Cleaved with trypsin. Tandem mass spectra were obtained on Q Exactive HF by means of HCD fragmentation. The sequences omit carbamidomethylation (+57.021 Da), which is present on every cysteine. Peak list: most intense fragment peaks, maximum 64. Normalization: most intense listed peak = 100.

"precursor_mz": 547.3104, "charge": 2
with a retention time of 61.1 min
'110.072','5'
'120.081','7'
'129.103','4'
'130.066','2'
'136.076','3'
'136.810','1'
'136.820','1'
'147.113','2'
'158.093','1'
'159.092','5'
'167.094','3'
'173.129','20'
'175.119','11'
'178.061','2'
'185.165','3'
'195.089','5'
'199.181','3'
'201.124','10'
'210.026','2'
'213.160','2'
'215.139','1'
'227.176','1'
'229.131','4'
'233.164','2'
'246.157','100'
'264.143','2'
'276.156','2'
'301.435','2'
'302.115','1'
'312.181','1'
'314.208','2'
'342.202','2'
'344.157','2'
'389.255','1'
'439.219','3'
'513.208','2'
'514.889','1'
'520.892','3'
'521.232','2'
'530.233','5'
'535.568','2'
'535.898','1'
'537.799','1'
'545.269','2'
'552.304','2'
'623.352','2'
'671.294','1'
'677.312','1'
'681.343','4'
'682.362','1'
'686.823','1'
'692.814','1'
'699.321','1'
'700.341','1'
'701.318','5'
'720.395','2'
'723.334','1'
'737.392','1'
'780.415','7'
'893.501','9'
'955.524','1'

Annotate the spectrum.
y1	147.113
y2	276.156
y3	439.219
y4	552.304
y5	681.343
y6	780.415
y7	893.501
b2	201.124
b3	314.208
y1-H2O	129.103
a2	173.129
internal-LVE	342.202
imm. Y	136.076

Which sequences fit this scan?
SLLVELYEK
Confidence: almost certain, 99%

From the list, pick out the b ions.
b2 and b3.

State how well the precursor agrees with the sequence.
Calculated m/z 547.3106 implies an error of -0.4 ppm.

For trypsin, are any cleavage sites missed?
It has none.